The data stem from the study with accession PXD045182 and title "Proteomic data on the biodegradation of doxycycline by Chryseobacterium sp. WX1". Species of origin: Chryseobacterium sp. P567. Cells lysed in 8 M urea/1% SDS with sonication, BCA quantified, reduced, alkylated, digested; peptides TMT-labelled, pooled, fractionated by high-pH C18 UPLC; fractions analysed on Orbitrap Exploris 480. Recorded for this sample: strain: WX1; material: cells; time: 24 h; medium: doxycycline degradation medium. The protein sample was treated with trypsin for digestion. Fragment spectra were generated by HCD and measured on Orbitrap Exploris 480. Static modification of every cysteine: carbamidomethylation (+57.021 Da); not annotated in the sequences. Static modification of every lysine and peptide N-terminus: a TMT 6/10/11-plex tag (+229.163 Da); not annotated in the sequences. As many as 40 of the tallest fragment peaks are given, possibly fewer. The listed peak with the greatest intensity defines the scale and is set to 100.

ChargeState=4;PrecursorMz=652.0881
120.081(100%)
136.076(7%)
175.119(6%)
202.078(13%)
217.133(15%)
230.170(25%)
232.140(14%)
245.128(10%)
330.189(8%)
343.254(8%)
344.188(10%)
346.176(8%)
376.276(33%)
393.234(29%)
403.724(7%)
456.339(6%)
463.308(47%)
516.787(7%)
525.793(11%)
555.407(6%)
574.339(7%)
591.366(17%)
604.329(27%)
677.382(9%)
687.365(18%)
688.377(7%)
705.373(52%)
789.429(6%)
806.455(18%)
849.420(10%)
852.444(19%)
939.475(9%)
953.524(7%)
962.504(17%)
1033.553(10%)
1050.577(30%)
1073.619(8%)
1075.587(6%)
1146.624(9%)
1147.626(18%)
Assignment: YPNTFSSGSANVTPFTNQSK, 0.99
Mods: only the fixed ones; Calculated mass: 2604.3226 Da; Neutral mass: 2604.323 Da
Fragment annotation:
120.081(100%) Imm-F
136.076(7%) Imm-Y
175.119(6%) unassigned
202.078(13%) unassigned
217.133(15%) PF-28 internal
230.170(25%) tag ion
232.140(14%) unassigned
245.128(10%) PF internal
330.189(8%) unassigned
343.254(8%) unassigned
344.188(10%) unassigned
346.176(8%) TPF internal
376.276(33%) y1
393.234(29%) b1
403.724(7%) unassigned
456.339(6%) unassigned
463.308(47%) y2
516.787(7%) y7-18^2
525.793(11%) y7^2
555.407(6%) unassigned
574.339(7%) y3-17
591.366(17%) y3
604.329(27%) b3
677.382(9%) a4
687.365(18%) b4-18
688.377(7%) y4-17
705.373(52%) b4
789.429(6%) y5-17
806.455(18%) y5
849.420(10%) unassigned
852.444(19%) b5
939.475(9%) b6
953.524(7%) y6
962.504(17%) unassigned
1033.553(10%) y7-17
1050.577(30%) y7
1073.619(8%) unassigned
1075.587(6%) unassigned
1146.624(9%) unassigned
1147.626(18%) unassigned